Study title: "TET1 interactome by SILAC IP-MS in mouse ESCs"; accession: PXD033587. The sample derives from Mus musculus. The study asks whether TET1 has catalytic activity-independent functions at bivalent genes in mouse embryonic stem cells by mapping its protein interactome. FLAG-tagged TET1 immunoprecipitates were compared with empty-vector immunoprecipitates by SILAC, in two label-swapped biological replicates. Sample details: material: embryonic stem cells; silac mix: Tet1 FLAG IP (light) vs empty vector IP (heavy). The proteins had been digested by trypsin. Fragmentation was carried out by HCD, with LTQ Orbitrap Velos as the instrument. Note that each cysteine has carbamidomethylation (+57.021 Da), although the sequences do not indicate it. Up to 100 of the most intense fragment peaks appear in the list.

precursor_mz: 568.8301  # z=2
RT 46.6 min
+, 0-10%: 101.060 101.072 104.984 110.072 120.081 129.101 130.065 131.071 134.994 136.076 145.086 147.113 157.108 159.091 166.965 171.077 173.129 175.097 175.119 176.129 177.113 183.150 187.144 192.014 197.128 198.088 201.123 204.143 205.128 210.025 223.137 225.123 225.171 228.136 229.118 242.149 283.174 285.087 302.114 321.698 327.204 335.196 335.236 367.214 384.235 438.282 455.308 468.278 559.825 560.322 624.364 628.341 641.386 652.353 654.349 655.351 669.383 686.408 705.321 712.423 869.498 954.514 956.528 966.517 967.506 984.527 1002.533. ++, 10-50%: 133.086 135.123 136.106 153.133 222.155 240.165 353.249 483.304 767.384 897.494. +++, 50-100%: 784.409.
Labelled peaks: no ion series assigned
Assignment: unknown
Precursor neutral mass: 1135.646 Da